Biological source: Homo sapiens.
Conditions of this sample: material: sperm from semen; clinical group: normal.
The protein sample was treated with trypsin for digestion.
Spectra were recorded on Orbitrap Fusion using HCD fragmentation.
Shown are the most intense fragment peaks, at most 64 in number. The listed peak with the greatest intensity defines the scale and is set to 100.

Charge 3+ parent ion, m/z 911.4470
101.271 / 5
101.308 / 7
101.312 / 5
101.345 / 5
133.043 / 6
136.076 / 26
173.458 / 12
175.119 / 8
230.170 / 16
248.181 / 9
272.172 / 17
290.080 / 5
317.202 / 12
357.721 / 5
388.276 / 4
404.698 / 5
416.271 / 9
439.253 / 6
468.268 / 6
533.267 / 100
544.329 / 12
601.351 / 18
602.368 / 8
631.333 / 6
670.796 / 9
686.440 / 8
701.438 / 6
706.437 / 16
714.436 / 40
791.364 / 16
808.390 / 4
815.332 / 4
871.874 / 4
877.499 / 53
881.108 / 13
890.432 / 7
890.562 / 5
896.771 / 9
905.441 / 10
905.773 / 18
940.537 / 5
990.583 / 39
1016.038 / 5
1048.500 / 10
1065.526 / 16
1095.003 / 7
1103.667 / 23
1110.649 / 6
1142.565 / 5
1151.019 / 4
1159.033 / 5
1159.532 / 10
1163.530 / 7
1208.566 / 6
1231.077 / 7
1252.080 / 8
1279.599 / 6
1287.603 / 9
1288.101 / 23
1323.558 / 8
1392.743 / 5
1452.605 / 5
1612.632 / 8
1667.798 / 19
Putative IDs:
#1 [TMT6plex]-SVQGLYLLC[Carbamidomethyl]EC[Carbamidomethyl]DGTVC[Carbamidomethyl]YGRPR (0.99)
Modifications: a TMT 6/10/11-plex tag on the N-terminus, carbamidomethylation on C9, carbamidomethylation on C11 and carbamidomethylation on C16 | Calculated mass: 2731.3083 Da | Mass error: +4.0 ppm | Bonds covered: 13 of 20 | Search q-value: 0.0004 | Protein's organism: Homo sapiens | Measured neutral mass: 2731.319 Da | Order taken from the database: C9-E10, C11-D12, G13-V15, C16-R19
Peak labels: 133.043 = imm C(cam), 136.076 = imm Y, 175.119 = y1, 230.170 = cleaved tag, 272.172 = y2, 290.080 = int C[Carbamidomethyl]E, 317.202 = b1, 388.276 = a2, 404.698 = y6^2+, 416.271 = b2, 468.268 = y4-17, 533.267 = y9^2+, 544.329 = b3, 601.351 = b4, 631.333 = y5-17, 670.796 = y11^2+, 686.440 = a5, 714.436 = b5, 791.364 = y6-17, 808.390 = y6, 815.332 = y13^2+, 871.874 = y14^2+, 877.499 = b6, 890.432 = y7-17, 905.441 = prec-18^3+, 905.773 = prec-17^3+, 990.583 = b7, 1048.500 = y9-17, 1065.526 = y9, 1095.003 = y18^2+, 1103.667 = b8, 1159.033 = y19^2+, 1159.532 = y19^2+ M+1, 1163.530 = y10-17, 1208.566 = y20^2+, 1231.077 = b19^2+, 1279.599 = b20^2+, 1323.558 = y11-17, 1392.743 = b10, 1452.605 = y12-17, 1612.632 = y13-17, 1667.798 = b12